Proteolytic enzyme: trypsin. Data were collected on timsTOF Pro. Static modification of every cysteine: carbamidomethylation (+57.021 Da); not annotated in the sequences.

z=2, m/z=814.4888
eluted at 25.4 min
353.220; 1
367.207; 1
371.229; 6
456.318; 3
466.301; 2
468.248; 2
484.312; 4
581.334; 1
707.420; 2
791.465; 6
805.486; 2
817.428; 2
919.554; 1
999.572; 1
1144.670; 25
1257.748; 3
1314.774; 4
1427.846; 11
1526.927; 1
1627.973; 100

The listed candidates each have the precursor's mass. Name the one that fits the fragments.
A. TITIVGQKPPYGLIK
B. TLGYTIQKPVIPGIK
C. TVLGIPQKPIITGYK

C, i.e. TVLGIPQKPIITGYK. b and y ions matched in the spectrum: 2 for A, 2 for B and 11 for C.

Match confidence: very strong, 99%
What each peak is: 353.220 [b4-H2O], 371.229 [b4], 456.318 [a5], 466.301 [b5-H2O], 468.248 [y4], 484.312 [b5], 581.334 [y5], 791.465 [y7], 805.486 [p-H2O++], 919.554 [y8], 1144.670 [y10], 1257.748 [y11], 1314.774 [y12], 1427.846 [y13], 1526.927 [y14], 1627.973 [p]